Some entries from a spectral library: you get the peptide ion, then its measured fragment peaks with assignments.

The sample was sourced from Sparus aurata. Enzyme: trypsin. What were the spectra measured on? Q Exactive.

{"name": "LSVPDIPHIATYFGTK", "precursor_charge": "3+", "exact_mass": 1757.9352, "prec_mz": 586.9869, "peaks": [[125.603, 19], [127.706, 15], [129.102, 31, "y1-H2O"], [130.086, 26, "y1-NH3"], [136.076, 29, "imm(Y)"], [144.610, 16], [147.113, 34, "y1"], [157.373, 19], [166.061, 21], [169.934, 17], [173.129, 26, "a2"], [183.113, 29, "b2-H2O"], [192.837, 18], [201.123, 54, "b2"], [213.087, 100], [216.913, 22], [222.483, 17], [222.940, 19], [235.119, 61], [281.920, 17], [292.203, 19], [298.176, 19], [326.170, 31, "int(PDI)"], [347.433, 20], [370.221, 16], [519.275, 21, "y9^2+"], [567.799, 40, "y10^2+"], [610.877, 19], [629.240, 20], [673.365, 19, "int(PDIPHI)"], [716.356, 22, "y6"], [729.123, 18], [730.384, 20, "y13^2+"], [786.224, 27], [787.397, 35, "y7"], [814.938, 23], [820.216, 25], [870.352, 20], [900.481, 41, "y8"], [1134.591, 59, "y10"], [1608.836, 22], [1762.861, 21]]}
Estimated probability: 0.99

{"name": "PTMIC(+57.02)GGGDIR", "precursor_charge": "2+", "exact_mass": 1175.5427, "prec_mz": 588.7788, "peaks": [[84.045, 6], [86.097, 40, "imm(L/I)"], [87.356, 5], [92.487, 9], [102.055, 5], [104.053, 21, "imm(M)"], [121.559, 4], [132.504, 5], [144.408, 5], [147.112, 7], [171.113, 24, "a2"], [173.092, 9], [175.119, 21, "y1"], [181.097, 41, "b2-H2O"], [196.554, 7], [197.128, 7], [199.108, 43, "b2"], [205.100, 6, "int(TM-CO)"], [215.139, 69], [217.137, 10], [225.123, 5], [233.095, 7, "int(TM)"], [243.134, 9], [243.500, 5], [283.038, 7], [286.175, 6], [288.203, 100, "y2"], [308.159, 20], [312.137, 39, "b3-H2O"], [326.171, 23], [330.147, 34, "b3"], [336.593, 5], [344.517, 5], [357.213, 5], [367.665, 6, "y7^2+"], [379.196, 16], [393.958, 5], [395.194, 5], [397.208, 30], [415.216, 7], [442.243, 8, "y4-H2O"], [443.230, 9, "b4"], [447.127, 8], [515.281, 28], [574.293, 40, "y6"], [579.280, 55], [586.319, 25], [640.174, 5], [650.317, 22], [699.398, 9], [718.248, 5], [734.324, 60, "y7"], [763.398, 11], [770.438, 8], [777.702, 6], [791.108, 6], [847.407, 32, "y8"], [871.483, 9], [898.413, 6], [935.480, 8], [969.157, 5], [978.443, 19, "y9"], [1079.486, 8, "y10"], [1155.938, 5]]}
Estimated probability: 0.99

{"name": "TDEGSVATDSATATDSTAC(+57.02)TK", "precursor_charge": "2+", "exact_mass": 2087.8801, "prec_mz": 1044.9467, "peaks": [[144.406, 26], [157.258, 19], [196.553, 22], [198.433, 17], [217.082, 28, "b2"], [218.352, 15], [248.160, 16, "y2"], [272.742, 18], [302.098, 26, "int(DEG)"], [306.519, 17], [316.935, 17], [318.845, 19], [408.191, 38, "y3"], [478.339, 16], [479.229, 27, "y4"], [543.241, 26], [561.250, 23, "a6"], [571.234, 55, "b6-H2O"], [589.245, 34, "b6"], [667.307, 34, "y6"], [782.336, 22, "y7"], [883.378, 42, "y8"], [954.414, 37, "y9"], [1055.467, 54, "y10"], [1126.501, 33, "y11"], [1213.532, 47, "y12"], [1214.537, 49, "y12 13C"], [1278.593, 22], [1314.810, 19], [1328.560, 56, "y13"], [1371.777, 20], [1429.608, 100, "y14"], [1500.644, 62, "y15"], [1501.646, 68, "y15 13C"], [1663.632, 22], [1713.573, 19]]}
Estimated probability: 0.99

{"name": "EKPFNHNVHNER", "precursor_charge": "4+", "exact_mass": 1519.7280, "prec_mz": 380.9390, "peaks": [[110.072, 61, "imm(H)"], [112.088, 5, "imm(R-NH3)"], [116.071, 3], [120.081, 100, "imm(F)"], [126.055, 6], [129.103, 90], [130.087, 4], [136.076, 5], [139.087, 4], [147.113, 5], [154.050, 7], [157.097, 3], [158.093, 4, "y1-NH3"], [167.082, 6], [171.077, 9], [175.119, 28, "y1"], [182.045, 4], [186.124, 4], [189.087, 16], [195.077, 6], [195.088, 5], [199.072, 5], [207.113, 4], [217.082, 8], [217.134, 14, "int(PF-CO)"], [222.124, 8], [235.083, 5], [237.123, 3], [240.135, 16, "b2-H2O"], [245.129, 4, "int(PF)"], [252.109, 10, "int(NH)"], [263.070, 4], [278.136, 7, "y4^2+"], [298.657, 3], [304.162, 9, "y2"], [322.188, 3], [344.691, 4], [359.171, 3, "int(PFN)"], [384.692, 3, "y6^2+"], [386.240, 3], [413.220, 23], [418.205, 20, "y3"], [421.871, 8, "y10^3+"], [423.195, 4], [428.262, 8], [453.221, 11, "y7^2+"], [459.247, 3], [484.255, 3, "b4-H2O"], [499.300, 8], [501.729, 4, "y8-NH3^2+"], [510.236, 5], [510.269, 4], [511.271, 10], [514.249, 11], [538.237, 4, "y4-NH3"], [555.264, 20, "y4"], [561.256, 3], [569.767, 6], [575.263, 6, "y9-NH3^2+"], [578.772, 15], [583.776, 7, "y9^2+"], [634.286, 3], [654.330, 9, "y5"], [768.375, 17, "y6"]]}
Estimated probability: 0.99